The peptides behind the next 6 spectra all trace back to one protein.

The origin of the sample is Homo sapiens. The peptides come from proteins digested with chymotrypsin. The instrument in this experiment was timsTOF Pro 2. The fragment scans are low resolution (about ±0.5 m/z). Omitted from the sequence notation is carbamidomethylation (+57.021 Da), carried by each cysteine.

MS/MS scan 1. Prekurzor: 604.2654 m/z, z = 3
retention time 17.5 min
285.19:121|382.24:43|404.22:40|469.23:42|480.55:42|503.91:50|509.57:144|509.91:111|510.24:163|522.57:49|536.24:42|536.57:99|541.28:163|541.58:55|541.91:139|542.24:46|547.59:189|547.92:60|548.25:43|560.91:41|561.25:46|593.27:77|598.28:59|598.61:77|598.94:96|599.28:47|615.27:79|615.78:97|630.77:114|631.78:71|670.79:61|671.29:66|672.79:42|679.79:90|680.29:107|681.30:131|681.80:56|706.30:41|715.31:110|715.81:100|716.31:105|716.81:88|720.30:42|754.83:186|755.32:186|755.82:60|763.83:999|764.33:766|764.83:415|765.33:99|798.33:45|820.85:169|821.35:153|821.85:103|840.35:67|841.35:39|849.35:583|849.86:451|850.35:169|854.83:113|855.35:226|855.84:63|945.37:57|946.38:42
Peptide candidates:
  LGNPAEFHDSSDHHTF | very high, 99%
Peak labels: 763.83 [y13++], 849.35 [y15++], 754.83 [y13-H2O++], 820.85 [y14++], 541.28 [y4], 541.91 [y9++], 285.19 [b3], 715.31 [y12++], 679.79 [y11++], 615.27 [y10++], 945.37 [y8], 382.24 [b4], 946.38 [y8 13C], 404.22 [y3]

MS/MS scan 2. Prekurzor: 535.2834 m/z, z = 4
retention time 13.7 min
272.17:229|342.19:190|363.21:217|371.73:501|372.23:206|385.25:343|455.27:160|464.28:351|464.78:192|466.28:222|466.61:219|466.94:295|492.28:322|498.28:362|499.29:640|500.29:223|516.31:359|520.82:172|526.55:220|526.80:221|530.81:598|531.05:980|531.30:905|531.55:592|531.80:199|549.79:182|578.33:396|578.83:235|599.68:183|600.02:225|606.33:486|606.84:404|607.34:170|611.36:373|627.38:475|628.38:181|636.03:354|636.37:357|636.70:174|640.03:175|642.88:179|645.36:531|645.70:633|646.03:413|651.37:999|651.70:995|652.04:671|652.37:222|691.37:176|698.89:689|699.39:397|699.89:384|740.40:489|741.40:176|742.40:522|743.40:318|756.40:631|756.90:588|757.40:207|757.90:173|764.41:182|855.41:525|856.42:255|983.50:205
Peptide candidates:
  RDLNKDGKLDKDEIRHW | very high, 99%
Peak labels: 531.05 [p-H2O++++], 698.89 [y11++], 499.29 [b4], 645.70 [b16+++], 756.40 [y12++], 855.41 [y6], 742.40 [b6], 371.73 [b6++], 740.40 [y5], 606.33 [y9++], 627.38 [b5], 578.33 [b10++], 611.36 [y4], 498.28 [y3], 464.28 [b8++], 385.25 [b3], 743.40 [b6 13C], 856.42 [y6 13C], 272.17 [b2], 600.02 [b15+++], 500.29 [b4 13C], 983.50 [y7], 342.19 [y2], 549.79 [y8++], 764.41 [b13++], 628.38 [b5 13C], 741.40 [y5 13C], 520.82 [b9++], 455.27 [b8-H2O++]

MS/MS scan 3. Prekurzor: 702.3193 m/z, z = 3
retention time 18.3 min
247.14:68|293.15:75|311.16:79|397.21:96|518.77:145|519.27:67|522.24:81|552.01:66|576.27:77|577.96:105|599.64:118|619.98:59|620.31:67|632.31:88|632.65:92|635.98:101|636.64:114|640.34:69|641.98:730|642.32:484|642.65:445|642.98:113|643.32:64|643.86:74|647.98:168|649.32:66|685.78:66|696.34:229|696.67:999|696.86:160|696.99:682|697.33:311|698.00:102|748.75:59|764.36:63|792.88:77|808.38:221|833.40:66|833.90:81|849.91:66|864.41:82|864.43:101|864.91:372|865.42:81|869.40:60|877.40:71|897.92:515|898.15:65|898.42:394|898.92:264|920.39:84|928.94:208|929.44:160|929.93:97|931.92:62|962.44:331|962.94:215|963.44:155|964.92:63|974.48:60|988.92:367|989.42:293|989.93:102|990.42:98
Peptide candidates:
  KDYDRDKDDKISWEEY | very high, 99%
Peak labels: 641.98 [b15+++], 696.99 [b11++], 897.92 [b14++], 988.92 [y15++], 962.44 [b15++], 808.38 [y6-H2O], 647.98 [y10-H2O++], 518.77 [b8++], 397.21 [b6++], 522.24 [b4], 311.16 [y2], 576.27 [b9++], 293.15 [y2-H2O], 640.34 [b10++], 833.40 [b13++], 849.91 [y13++]

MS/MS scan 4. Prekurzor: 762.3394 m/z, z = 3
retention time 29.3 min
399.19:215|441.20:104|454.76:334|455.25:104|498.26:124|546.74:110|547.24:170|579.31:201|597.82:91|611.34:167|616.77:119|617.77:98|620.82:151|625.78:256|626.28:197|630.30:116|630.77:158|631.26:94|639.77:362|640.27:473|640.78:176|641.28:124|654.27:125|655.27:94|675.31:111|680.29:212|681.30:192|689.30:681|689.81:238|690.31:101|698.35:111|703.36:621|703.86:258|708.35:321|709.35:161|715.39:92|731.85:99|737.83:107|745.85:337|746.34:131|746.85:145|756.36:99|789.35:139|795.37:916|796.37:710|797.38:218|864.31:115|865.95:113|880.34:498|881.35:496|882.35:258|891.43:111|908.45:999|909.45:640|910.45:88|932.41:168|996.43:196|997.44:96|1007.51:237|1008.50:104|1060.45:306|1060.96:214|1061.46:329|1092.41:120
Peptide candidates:
  SHEENGPEPDWVLSEREQF | very high, 99%
Peak labels: 908.45 [y7], 795.37 [y6], 689.30 [b12++], 909.45 [y7 13C], 703.36 [y11++], 880.34 [b8], 639.77 [b11++], 745.85 [b13++], 454.76 [y7++], 708.35 [y5], 1060.45 [b18++], 1007.51 [y8], 579.31 [y4], 626.28 [a6], 996.43 [b17++], 932.41 [b16++], 709.35 [y5 13C], 789.35 [b14++], 654.27 [b6], 1092.41 [b10], 891.43 [y7-NH3], 546.74 [b10++], 1008.50 [y8 13C], 756.36 [p-H2O+++]

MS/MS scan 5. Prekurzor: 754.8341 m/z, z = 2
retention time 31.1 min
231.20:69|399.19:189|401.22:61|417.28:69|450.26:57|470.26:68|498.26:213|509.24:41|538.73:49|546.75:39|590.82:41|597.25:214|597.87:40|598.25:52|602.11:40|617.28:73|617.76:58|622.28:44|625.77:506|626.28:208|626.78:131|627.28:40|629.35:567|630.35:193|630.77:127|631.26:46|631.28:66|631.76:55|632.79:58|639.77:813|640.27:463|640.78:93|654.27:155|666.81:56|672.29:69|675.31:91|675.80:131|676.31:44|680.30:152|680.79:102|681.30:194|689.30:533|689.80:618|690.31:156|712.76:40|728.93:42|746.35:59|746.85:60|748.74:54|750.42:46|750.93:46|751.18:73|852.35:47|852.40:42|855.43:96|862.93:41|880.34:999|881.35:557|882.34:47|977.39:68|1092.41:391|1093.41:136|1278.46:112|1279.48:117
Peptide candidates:
  SHEENGPEPDWVL | very high, 99%
Peak labels: 880.34 [b8], 639.77 [b11++], 629.35 [y5], 881.35 [b8 13C], 689.30 [b12++], 1092.41 [b10], 597.25 [b5], 626.28 [a6], 630.35 [y5 13C], 399.19 [y3-H2O], 654.27 [b6], 680.30 [b12-H2O++], 1093.41 [b10 13C], 630.77 [b11-H2O++], 1278.46 [b11], 855.43 [y7], 751.18 [b7], 231.20 [y2], 417.28 [y3], 977.39 [b9], 852.35 [a8]

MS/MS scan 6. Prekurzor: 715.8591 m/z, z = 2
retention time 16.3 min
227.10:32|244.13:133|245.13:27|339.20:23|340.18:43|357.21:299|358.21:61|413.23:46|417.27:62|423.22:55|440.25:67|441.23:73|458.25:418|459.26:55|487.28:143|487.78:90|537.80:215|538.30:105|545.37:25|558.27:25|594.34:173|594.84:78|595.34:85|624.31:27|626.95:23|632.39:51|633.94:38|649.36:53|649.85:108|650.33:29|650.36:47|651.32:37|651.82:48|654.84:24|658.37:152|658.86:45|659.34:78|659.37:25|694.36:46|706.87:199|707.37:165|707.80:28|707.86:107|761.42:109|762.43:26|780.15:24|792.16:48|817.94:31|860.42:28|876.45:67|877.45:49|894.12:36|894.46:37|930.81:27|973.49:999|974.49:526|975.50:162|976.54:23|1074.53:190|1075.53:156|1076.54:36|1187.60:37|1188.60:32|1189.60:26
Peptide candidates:
  DQLTPDESKERL | very high, 99%
Peak labels: 973.49 [y8], 974.49 [y8 13C], 458.25 [b4], 357.21 [b3], 537.80 [y9++], 706.87 [p-H2O++], 1074.53 [y9], 594.34 [y10++], 1075.53 [y9 13C], 658.37 [y11++], 487.28 [y8++], 244.13 [b2], 761.42 [y6], 538.30 [b5-NH3], 441.23 [b4-NH3], 440.25 [b4-H2O], 876.45 [y7], 417.27 [y3], 358.21 [b3 13C], 459.26 [b4 13C], 632.39 [y5], 340.18 [b3-NH3], 1187.60 [y10], 1188.60 [y10 13C], 227.10 [b2-NH3], 762.43 [y6 13C], 545.37 [y4], 339.20 [b3-H2O]

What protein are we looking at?
Reticulocalbin-1 (RCN1, Q15293).

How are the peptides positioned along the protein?
DQLTPDESKERL (73-84), KDYDRDKDDKISWEEY (125-140), LGNPAEFHDSSDHHTF (149-164), SHEENGPEPDWVL (234-246), SHEENGPEPDWVLSEREQF (234-252), RDLNKDGKLDKDEIRHW (256-272).

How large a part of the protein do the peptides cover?
The protein has 331 residues and they cover 80 of them (24%).